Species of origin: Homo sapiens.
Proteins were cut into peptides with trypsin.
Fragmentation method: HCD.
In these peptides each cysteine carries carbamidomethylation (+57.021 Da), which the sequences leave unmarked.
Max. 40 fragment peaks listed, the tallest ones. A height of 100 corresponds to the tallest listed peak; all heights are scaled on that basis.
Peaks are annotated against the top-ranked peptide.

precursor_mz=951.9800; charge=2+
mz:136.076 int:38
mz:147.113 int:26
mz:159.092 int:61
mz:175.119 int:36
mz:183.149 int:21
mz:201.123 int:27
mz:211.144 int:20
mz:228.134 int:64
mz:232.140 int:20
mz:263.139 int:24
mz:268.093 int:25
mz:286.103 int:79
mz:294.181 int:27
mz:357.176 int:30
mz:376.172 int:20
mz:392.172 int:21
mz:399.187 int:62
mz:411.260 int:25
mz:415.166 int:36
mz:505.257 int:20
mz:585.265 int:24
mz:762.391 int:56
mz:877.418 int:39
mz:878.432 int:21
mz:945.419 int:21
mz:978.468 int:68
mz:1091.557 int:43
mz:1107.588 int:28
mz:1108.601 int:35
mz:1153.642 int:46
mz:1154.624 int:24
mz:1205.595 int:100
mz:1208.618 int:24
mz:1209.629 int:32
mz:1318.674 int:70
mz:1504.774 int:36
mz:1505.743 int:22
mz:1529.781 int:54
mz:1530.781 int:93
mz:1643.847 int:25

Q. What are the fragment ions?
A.
175.12	y1
232.14	y2
392.17	y3
505.26	y4
762.39	y7
877.42	y8
978.47	y9
1091.56	y10
1205.60	y11
1318.67	y12
1504.77	y13
286.10	b2
399.19	b3
585.27	b4
268.09	b2-H2O
201.12	int. SI
228.13	int. NL
159.09	imm(W)

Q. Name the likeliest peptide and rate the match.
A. (ac)-ENLWLNLTDGSILCGR (99%)

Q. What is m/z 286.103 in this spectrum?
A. Identity of m/z 286.103: b2 - the first 2 residues (EN), charge 1+.

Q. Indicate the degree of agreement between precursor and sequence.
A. The calculated m/z comes out at 951.9726, for an error of +7.8 ppm.

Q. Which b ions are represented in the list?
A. b2, b3 and b4.